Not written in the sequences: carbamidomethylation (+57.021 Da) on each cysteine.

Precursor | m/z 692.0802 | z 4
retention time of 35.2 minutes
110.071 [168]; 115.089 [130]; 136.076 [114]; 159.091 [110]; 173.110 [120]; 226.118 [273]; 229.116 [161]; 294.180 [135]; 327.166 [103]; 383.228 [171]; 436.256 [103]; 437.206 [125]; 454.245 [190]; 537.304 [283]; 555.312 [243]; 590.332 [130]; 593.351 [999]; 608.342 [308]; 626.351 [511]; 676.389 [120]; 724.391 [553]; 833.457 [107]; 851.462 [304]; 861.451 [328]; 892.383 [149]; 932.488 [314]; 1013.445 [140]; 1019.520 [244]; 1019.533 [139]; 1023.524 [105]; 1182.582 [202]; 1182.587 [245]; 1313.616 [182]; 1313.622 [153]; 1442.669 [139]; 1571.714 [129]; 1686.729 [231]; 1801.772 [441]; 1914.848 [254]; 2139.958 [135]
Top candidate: APLTATAPQLDDEEMYSAHMPAHLR
How sure: 98%
Chemical formula: C119H185N33O39S2 | Calculated monoisotopic mass: 2764.2949 Da | Share of listed intensity explained: 80% | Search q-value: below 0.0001 | Protein match: Marginal zone B- and B1-cell-specific protein (MZB1, Q8WU39) | Residues: 25-49 | Protein's organism: Homo sapiens
Ion assignments: [(593.35, "y5"), (724.39, "y6"), (626.35, "b7"), (1801.77, "y15"), (861.45, "y7"), (932.49, "y8"), (608.34, "b7-H2O"), (851.46, "b9"), (537.30, "b6-H2O"), (226.12, "int PQ"), (1914.85, "y16"), (1019.52, "y9"), (555.31, "b6"), (1686.73, "y14"), (1182.58, "y10"), (383.23, "b4"), (110.07, "imm H"), (229.12, "int LD"), (1313.62, "y11"), (892.38, "y15-H2O²⁺"), (1013.45, "y17-NH3²⁺"), (1442.67, "y12"), (2139.96, "y18"), (1571.71, "y13"), (136.08, "imm Y"), (833.46, "b9-H2O"), (436.26, "b5-H2O")]

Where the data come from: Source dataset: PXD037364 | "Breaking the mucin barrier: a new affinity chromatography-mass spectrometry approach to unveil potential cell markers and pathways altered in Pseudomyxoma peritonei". Species in the dataset: Homo sapiens and Trypanosoma cruzi cruzi. Mucin homogenised, Con A then albumin/IgG depletion columns, acetone precipitation, EasyPep trypsin digestion; nanoLC on TripleTOF 6600+, pooled DDA runs for spectral library, samples by SWATH DIA. Enzyme: trypsin. Instrument | TripleTOF 6600.